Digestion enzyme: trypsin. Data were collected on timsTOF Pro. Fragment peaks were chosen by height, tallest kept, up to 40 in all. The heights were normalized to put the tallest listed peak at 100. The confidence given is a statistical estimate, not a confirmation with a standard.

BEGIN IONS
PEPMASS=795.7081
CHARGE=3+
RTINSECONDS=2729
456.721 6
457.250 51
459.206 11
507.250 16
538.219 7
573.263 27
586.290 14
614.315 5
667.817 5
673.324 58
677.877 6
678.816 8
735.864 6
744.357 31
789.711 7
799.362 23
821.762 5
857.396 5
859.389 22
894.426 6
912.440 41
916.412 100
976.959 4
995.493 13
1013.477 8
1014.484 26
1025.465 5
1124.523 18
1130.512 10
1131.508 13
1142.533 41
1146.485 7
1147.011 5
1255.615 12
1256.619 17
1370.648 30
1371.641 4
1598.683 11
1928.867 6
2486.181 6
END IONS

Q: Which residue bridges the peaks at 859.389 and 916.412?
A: Measured gap 57.023 versus residue mass 57.021: a match to glycine (G).

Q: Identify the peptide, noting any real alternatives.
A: KQNSDPEITELDVGDASEPQGR
Confidence in the match: confident

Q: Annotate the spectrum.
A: b8 2+ = 456.721 | y4 = 457.250 | int. TELD = 459.206 | b9 2+ = 507.250 | b5 = 573.263 | y5 = 586.290 | y6 = 673.324 | y7 = 744.357 | precursor-H2O 3+ = 789.711 | b7 = 799.362 | y8 = 859.389 | b8-H2O = 894.426 | b8 = 912.440 | y9 = 916.412 | b9-H2O = 995.493 | b9 = 1013.477 | b10-H2O = 1124.523 | y11 = 1130.512 | y11 isotope = 1131.508 | b10 = 1142.533 | b11 = 1255.615 | b11 isotope = 1256.619 | b12 = 1370.648 | b12 isotope = 1371.641 | b18 = 1928.867

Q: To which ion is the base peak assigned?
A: It is y9 at m/z 916.412: the last 9 residues (GDASEPQGR), charge 1+.